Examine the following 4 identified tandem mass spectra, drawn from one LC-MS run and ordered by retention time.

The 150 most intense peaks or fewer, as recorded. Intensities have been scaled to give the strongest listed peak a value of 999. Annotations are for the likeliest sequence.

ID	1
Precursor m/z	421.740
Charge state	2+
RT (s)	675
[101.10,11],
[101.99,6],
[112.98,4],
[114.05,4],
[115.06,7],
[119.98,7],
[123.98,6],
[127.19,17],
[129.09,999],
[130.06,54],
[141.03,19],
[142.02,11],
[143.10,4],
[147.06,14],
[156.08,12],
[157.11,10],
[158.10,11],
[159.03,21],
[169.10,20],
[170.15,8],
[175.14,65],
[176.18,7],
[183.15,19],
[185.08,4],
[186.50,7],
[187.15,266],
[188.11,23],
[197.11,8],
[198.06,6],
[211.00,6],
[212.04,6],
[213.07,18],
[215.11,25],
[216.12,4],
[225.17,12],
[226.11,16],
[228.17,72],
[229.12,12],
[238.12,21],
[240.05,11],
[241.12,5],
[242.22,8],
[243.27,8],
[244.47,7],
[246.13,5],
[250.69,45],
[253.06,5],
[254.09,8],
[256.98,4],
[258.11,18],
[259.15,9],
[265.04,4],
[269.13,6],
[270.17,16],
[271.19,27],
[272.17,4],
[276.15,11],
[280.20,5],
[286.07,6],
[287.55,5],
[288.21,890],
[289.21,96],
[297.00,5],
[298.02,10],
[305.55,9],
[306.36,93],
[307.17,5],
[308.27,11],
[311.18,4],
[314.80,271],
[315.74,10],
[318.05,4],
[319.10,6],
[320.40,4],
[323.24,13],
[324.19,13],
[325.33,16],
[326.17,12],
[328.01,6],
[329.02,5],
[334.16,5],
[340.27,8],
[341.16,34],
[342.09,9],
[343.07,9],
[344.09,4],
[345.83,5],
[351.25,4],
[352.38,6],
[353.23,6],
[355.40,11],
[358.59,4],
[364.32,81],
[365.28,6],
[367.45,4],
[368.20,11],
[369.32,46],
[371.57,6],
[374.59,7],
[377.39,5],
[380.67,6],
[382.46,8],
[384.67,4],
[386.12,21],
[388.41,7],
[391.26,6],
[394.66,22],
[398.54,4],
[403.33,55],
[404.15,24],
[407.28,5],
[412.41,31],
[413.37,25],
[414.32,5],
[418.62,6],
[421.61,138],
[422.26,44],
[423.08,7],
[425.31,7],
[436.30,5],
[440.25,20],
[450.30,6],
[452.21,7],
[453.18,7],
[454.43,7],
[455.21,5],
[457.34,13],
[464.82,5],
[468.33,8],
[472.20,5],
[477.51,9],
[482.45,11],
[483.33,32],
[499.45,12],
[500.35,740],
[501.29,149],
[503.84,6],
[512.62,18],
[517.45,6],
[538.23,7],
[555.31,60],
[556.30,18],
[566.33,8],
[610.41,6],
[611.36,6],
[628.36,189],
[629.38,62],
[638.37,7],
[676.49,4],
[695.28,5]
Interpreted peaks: 175.14 [y1+], 187.15 [a2+], 215.11 [b2+], 250.69 [y4++], 271.19 [y2-NH3+], 288.21 [y2+], 314.80 [y5++], 364.32 [y6++], 403.33 [y3+], 440.25 [b4+], 483.33 [y4-NH3+], 500.35 [y4+], 501.29 [y4+ 13C], 555.31 [b5+], 556.30 [b5+ 13C], 628.36 [y5+], 629.38 [y5+ 13C]
Best match: DVKPDLR, 0.99
Modifications: none
Calculated monoisotopic mass: 841.4658 Da
Stretches of unproven order: none

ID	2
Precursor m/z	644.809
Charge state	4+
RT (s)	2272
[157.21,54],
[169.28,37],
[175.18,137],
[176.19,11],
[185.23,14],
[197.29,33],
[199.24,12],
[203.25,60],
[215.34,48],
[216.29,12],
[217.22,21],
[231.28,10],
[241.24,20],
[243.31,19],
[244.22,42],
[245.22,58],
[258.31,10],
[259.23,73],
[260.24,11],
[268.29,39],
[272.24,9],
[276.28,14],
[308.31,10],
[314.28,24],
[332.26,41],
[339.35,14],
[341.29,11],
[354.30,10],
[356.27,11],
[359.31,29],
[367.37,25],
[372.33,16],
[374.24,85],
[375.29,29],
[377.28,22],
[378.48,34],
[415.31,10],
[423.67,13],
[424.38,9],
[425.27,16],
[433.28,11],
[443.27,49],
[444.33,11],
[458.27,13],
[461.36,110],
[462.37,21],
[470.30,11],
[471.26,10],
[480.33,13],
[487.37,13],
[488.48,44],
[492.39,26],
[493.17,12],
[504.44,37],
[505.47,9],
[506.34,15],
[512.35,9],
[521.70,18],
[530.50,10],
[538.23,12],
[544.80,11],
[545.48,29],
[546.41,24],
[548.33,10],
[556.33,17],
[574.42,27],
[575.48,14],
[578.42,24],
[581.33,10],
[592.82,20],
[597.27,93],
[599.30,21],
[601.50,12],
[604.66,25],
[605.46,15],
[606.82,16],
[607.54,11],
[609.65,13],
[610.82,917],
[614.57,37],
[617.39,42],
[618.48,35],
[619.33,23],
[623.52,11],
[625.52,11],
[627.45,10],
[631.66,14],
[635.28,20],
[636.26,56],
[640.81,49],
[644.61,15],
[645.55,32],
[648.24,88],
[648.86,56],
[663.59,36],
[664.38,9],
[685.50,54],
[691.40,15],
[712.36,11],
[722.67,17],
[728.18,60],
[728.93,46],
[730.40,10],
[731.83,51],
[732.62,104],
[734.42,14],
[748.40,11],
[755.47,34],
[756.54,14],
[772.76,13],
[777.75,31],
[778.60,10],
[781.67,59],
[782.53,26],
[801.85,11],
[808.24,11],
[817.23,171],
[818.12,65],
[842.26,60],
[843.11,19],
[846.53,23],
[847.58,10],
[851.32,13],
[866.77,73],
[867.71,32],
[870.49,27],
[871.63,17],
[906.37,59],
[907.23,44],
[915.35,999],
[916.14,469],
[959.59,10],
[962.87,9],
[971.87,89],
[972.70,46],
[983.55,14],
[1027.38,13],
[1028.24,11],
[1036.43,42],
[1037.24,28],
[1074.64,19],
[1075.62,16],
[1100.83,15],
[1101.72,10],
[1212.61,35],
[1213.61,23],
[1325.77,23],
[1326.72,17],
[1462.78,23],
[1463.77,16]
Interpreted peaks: 175.18 [b2+], 377.28 [b4+], 504.44 [y4+], 505.47 [y4+ 13C], 635.28 [b6+], 648.24 [y17+++], 663.59 [y11++], 731.83 [y12++], 755.47 [y6+], 756.54 [y6+ 13C], 781.67 [y13++], 817.23 [y14++], 870.49 [y7+], 871.63 [y7+ 13C], 915.35 [y16++], 971.87 [y17++], 1212.61 [y10+], 1213.61 [y10+ 13C], 1325.77 [y11+], 1326.72 [y11+ 13C], 1462.78 [y12+], 1463.77 [y12+ 13C]
Best match: SSSDEEIPVAVHINDIDHNEVEK, 0.99
Modifications: none
Calculated monoisotopic mass: 2575.2038 Da
Stretches of unproven order: S3-D4, P8-V9, N14-I16, H18-N19, E20-K23

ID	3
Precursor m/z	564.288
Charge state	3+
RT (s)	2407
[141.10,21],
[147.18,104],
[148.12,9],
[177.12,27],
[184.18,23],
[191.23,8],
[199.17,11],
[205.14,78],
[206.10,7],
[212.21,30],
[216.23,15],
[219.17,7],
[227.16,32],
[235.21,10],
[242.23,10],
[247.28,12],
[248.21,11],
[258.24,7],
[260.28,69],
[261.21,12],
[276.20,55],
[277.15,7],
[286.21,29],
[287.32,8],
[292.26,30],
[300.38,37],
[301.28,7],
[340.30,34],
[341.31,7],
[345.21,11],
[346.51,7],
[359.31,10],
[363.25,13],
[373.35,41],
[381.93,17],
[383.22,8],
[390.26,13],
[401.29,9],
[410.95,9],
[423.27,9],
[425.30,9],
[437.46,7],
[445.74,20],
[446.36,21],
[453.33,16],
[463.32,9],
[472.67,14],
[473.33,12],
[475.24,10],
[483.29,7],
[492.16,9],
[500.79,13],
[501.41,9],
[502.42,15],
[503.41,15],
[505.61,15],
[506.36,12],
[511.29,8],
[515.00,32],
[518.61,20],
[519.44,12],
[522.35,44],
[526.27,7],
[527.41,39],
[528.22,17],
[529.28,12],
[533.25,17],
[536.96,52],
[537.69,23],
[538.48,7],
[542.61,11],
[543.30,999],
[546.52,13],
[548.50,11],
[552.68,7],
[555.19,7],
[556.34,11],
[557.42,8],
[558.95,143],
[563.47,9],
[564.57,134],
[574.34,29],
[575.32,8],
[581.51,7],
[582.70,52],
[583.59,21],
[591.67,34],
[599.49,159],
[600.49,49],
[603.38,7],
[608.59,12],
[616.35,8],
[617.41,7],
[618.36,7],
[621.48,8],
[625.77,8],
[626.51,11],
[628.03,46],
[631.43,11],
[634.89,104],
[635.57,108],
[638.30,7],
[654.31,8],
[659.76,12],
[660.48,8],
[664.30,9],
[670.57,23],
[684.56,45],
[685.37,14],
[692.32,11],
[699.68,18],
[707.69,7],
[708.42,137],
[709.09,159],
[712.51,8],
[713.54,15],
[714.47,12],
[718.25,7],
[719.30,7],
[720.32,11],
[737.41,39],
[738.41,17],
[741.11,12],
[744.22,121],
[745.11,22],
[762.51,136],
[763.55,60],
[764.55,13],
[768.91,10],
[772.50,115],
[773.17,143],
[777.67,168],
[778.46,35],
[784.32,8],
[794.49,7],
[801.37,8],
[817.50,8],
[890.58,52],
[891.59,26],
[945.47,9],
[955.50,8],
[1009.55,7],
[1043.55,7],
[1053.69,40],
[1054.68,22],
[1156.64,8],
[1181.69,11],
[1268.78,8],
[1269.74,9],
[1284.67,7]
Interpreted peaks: 147.18 [y1+], 177.12 [a2+], 205.14 [b2+], 260.28 [y2+], 276.20 [b3+], 300.38 [y5++], 373.35 [y3+], 445.74 [y7++], 527.41 [y8++], 591.67 [y9++], 599.49 [y5+], 600.49 [y5+ 13C], 634.89 [y10++], 708.42 [y11++], 744.22 [y12++], 762.51 [y6+], 772.50 [y13++], 773.17 [b13++], 890.58 [y7+], 891.59 [y7+ 13C], 1053.69 [y8+], 1054.68 [y8+ 13C]
Best match: M[+15.9949]GAFSQYKYPEILK, 0.99
Modifications: oxidation on M1
Calculated monoisotopic mass: 1689.8436 Da
Stretches of unproven order: P10-E11

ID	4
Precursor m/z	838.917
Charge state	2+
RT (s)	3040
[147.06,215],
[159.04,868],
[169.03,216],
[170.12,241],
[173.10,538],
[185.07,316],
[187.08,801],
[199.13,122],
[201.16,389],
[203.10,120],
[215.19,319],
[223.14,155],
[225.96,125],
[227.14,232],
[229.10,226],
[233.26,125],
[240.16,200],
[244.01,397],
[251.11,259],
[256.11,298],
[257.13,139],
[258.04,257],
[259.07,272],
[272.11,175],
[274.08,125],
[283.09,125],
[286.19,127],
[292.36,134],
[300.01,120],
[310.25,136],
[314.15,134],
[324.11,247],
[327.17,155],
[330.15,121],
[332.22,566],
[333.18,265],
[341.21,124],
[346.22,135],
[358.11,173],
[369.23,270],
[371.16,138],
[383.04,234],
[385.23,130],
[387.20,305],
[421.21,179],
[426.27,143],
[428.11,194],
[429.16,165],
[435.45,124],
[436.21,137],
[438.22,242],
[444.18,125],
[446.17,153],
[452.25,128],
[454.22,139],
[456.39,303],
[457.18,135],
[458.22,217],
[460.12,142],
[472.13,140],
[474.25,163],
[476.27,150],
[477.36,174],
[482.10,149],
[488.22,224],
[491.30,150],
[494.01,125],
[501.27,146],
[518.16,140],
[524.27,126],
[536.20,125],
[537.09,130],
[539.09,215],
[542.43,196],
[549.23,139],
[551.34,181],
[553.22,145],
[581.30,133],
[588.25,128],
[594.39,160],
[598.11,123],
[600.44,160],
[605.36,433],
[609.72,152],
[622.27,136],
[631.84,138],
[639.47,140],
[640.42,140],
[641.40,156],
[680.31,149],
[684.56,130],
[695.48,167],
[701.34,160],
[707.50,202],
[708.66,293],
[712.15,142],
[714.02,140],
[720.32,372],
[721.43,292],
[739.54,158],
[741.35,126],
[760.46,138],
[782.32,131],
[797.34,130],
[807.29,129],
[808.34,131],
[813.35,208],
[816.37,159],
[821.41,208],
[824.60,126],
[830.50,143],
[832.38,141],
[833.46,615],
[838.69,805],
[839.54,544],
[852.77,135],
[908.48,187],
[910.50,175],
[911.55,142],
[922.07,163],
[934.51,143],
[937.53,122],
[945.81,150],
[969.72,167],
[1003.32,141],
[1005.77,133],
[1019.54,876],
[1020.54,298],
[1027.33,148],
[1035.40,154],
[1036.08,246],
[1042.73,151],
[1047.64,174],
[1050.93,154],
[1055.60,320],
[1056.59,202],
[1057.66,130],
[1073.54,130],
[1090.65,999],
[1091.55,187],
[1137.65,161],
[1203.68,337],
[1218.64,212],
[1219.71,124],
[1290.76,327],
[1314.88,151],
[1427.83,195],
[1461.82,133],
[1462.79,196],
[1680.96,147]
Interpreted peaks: 147.06 [y1+], 159.04 [Imm-W], 173.10 [a2+], 201.16 [b2+], 369.23 [b3-H2O+], 387.20 [b3+], 474.25 [b4+], 476.27 [y4+], 605.36 [y5+], 640.42 [b6-H2O+], 720.32 [y6+], 833.46 [y7+], 1019.54 [y8+], 1020.54 [y8+ 13C], 1073.54 [y9-NH3+], 1090.65 [y9+], 1091.55 [y9+ 13C], 1203.68 [y10+], 1290.76 [y11+]
Best match: TVWSLAWIDENSQK, 0.99
Modifications: none
Calculated monoisotopic mass: 1675.8206 Da
Stretches of unproven order: T1-V2, N11-Q13

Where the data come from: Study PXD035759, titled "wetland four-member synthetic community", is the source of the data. Conditions of this sample: organism: Ruminiclostridium cellulolyticum + Desulfovibrio vulgaris + Methanospirillum hungatei + Methanosaeta concilii; strain: H10 + Hildenborough + JF-1 + GP6; material: cells (quad-culture cell pellet); medium: modified VM medium with 10 g/L cellulose. Enzymatic digestion was performed using trypsin. Fragmentation: HCD; instrument: LTQ Orbitrap Elite. Expect fragment mass errors of up to 0.5 m/z.